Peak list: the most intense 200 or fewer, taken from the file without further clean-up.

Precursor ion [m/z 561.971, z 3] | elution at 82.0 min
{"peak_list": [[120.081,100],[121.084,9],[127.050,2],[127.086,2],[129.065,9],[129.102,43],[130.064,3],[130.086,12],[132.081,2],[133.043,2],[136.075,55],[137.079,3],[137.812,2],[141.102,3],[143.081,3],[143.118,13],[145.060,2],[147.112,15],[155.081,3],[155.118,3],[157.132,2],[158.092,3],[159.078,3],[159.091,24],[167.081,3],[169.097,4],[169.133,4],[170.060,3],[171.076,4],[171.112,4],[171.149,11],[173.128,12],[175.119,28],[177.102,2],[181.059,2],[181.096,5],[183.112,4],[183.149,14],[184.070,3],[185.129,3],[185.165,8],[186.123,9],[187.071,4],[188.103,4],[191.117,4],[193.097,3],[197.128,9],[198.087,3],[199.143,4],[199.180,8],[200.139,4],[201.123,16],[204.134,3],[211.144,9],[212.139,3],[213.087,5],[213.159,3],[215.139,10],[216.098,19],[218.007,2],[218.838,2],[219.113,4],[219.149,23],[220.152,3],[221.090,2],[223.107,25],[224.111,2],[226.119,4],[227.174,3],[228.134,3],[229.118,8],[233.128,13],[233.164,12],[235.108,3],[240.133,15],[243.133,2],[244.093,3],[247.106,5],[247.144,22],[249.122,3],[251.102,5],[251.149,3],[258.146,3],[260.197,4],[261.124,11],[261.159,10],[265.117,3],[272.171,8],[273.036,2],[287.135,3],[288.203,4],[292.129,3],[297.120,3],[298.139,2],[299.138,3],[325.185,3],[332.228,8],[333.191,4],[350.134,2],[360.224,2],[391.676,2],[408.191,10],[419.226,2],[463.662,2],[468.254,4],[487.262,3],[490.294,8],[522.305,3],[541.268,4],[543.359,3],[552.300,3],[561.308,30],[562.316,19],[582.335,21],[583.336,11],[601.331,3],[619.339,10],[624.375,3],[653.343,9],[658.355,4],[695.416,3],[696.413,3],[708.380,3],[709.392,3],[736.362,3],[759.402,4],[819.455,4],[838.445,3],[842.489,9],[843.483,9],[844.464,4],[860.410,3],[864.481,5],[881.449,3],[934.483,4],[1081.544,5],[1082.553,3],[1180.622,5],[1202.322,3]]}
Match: GSIFVVFDSIESAK[Carbamidomethyl]K (prob. 0.75)
Fragment matches: 120.081 (imm(F)) | 121.084 (imm(F) isotope) | 127.050 (b2-H2O) | 129.102 (y1-H2O) | 130.086 (y1-NH3) | 145.060 (b2) | 147.112 (y1) | 240.133 (b3-H2O) | 258.146 (b3) | 332.228 (y2) | 350.134 (internal-FDS) | 360.224 (internal-IFV) | 490.294 (y4) | 601.331 (y5-H2O) | 619.339 (y5) | 819.455 (y7) | 934.483 (y8) | 1081.544 (y9) | 1082.553 (y9 isotope) | 1180.622 (y10)

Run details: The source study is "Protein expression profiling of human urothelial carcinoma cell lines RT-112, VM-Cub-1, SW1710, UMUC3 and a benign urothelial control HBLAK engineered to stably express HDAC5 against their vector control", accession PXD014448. The origin of the sample is Homo sapiens. Conditions of this sample: strain: UM-UC-3; material: cultured cells; genotype: empty vector control; health: urothelial carcinoma; medium: DMEM GlutaMAX with 10% fetal calf serum. The peptides result from digestion with trypsin. Fragment spectra were generated by HCD and measured on Q Exactive.